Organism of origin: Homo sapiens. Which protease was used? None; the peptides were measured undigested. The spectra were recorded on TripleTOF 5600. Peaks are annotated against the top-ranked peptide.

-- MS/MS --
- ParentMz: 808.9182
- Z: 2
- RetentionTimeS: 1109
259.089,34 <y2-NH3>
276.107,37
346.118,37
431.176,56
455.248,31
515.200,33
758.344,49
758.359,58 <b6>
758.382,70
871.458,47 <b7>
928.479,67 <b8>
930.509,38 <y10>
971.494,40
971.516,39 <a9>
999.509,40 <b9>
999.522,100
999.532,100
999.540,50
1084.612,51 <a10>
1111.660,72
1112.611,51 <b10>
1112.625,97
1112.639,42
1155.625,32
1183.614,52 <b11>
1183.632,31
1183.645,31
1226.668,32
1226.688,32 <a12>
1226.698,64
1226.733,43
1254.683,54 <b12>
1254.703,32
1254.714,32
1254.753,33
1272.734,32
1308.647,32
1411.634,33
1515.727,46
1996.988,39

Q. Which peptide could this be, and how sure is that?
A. WRSEQAIGAIAASQE
Match confidence: high

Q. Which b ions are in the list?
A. b6, b7, b8, b9, b10, b11 and b12.

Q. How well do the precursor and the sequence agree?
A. Calculated m/z 808.9050 implies an error of +16.3 ppm.